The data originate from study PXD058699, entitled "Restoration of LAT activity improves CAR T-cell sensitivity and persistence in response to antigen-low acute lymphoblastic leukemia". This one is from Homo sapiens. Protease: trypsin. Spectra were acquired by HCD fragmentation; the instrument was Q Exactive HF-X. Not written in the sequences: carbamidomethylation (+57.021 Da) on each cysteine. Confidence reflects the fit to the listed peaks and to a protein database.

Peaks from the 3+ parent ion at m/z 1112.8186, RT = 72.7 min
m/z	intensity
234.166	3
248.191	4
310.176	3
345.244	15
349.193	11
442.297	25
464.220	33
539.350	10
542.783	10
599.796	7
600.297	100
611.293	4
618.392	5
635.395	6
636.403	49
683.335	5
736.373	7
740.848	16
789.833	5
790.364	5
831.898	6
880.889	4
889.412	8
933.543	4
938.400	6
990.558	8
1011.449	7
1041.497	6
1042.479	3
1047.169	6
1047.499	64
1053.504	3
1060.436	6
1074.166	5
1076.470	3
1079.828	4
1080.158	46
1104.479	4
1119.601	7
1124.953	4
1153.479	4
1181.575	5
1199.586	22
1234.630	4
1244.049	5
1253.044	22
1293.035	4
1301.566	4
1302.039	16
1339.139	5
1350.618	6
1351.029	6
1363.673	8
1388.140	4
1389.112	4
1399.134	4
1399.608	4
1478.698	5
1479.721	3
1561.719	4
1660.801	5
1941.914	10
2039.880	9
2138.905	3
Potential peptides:
#1 R(+6)ADDFPVR(+6)DDPS(ph)DVT(ph)DEDEGPAEPPPPPK(+4), probability 99%
Modifications: a heavy SILAC label on R1, a heavy SILAC label on R8, phosphorylation on S12, phosphorylation on T15 and a SILAC label on K29 | Explained intensity: 66% | Bond coverage: 18 of 28 | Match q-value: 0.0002 | Protein match: Rab-like protein 6 (RABL6, Q3YEC7) | Protein positions: 585-613 | Protein's organism: Homo sapiens | Measured neutral mass: 3335.434 Da
Fragment annotation: 248.191 y2+; 345.244 y3+; 442.297 y4+; 539.350 y5+; 636.403 y6+; 933.543 y9+; 990.558 y10+; 1119.601 y11+; 1234.630 y12+; 1363.673 y13+; 1478.698 y14+; 234.166 b2+; 349.193 b3+; 464.220 b4+; 611.293 b5+; 542.783 b9++; 1199.586 b10+; 600.297 b10++; 789.833 b13++; 1351.029 b23++; 1660.801 y16-H3PO4+; 2039.880 y19-H3PO4+; 1181.575 b10-H2O+; 683.335 b12-H3PO4++; 740.848 b13-H3PO4++; 880.889 b15-H3PO4++; 938.400 b16-H3PO4++; 1060.436 b18-H3PO4++; 1124.953 b19-H3PO4++; 1153.479 b20-H3PO4++; 1302.039 b23-H3PO4++; 1080.158 precursor-H3PO4+++